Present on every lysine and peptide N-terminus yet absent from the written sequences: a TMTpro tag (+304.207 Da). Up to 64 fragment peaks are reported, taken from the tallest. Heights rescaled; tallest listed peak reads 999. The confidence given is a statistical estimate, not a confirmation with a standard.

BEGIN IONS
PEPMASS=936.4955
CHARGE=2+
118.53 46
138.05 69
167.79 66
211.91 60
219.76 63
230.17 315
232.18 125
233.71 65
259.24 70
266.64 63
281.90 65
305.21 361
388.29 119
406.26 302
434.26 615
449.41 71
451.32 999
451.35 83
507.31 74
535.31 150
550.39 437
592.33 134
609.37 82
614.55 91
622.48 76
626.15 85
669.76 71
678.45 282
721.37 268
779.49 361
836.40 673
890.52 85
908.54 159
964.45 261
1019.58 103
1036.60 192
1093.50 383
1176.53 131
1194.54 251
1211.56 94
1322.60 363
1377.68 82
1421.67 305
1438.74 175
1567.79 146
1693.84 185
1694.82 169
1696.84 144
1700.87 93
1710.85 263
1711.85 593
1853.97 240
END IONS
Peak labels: 451.32 = y_1 +K, 550.39 = y_2 +V, 678.45 = y_3 +Q, 779.49 = y_4 +T, 908.54 = y_5 +E, 1036.60 = y_6 +Q, 1438.74 = y_10, 434.26 = b_1 +E, 535.31 = b_2 +T, 592.33 = b_3 +G, 721.37 = b_4 +E, 836.40 = b_5 +D, 964.45 = b_6 +Q, 1093.50 = b_7 +E, 1194.54 = b_8 +T, 1322.60 = b_9 +Q, 1421.67 = b_10 +V, 890.52 = y_5-H2O, 1019.58 = y_6-NH3, 1176.53 = b_8-H2O, 406.26 = a_1, 507.31 = a_2, 305.21 = cleaved tag
Proposed peptides:
1. ETGEDQETQVK, 99%
Mods: only the fixed ones
Explained intensity: 66%
Bonds covered: 10 of 10
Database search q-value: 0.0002
Protein: GTPase IMAP family member 8 (Gimap8, Q75N62)
Taxon: Mus musculus
Observed mass: 1870.976 Da

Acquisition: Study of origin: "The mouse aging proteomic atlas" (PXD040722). The analysed material came from Mus musculus. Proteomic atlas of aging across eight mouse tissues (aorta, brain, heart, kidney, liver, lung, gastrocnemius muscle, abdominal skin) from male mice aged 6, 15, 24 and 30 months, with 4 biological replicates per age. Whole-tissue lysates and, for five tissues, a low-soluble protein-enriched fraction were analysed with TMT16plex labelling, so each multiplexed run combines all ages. Proteins were proteolysed with trypsin. Acquired on Orbitrap Fusion Lumos.